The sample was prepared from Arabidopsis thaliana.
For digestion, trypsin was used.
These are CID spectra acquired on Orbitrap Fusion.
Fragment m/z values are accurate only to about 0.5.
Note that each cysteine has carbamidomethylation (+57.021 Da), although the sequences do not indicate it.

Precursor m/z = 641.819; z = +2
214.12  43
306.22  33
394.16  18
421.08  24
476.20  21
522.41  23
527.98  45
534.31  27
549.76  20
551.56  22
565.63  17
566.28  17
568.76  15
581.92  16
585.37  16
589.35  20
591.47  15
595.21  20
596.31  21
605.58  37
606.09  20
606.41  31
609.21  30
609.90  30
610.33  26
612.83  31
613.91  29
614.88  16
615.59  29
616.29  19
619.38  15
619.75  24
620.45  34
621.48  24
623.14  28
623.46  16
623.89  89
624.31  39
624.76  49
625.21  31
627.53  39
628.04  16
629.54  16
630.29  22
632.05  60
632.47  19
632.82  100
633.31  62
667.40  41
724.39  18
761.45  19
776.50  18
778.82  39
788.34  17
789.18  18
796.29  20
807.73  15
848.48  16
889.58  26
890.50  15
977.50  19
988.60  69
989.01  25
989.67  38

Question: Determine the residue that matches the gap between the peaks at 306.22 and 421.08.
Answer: A residue mass of 115.03, that of aspartate (D), matches the observed gap of 114.86.

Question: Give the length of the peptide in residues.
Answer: It has 10 residues.

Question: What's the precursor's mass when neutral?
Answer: Computed: 1281.623 Da. Method: (m/z − 1.00728) × 2.

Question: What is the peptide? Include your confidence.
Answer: FM[Oxidation]VQNIIDMR (99%)

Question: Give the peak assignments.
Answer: 632.82: parent-H2O²⁺, 988.60: y8, 306.22: y2, 534.31: y4, 889.58: y7, 421.08: y3, 522.41: b4, 761.45: y6, 977.50: b8, 394.16: b3, 619.38: b5-NH3, 890.50: y7 iso1

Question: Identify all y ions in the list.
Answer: y2, y3, y4, y6, y7 and y8.

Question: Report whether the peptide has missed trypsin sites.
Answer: Missed sites: 0.

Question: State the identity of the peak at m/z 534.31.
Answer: At m/z 534.31: y4, corresponding to the last 4 residues (IDMR), charge 1+.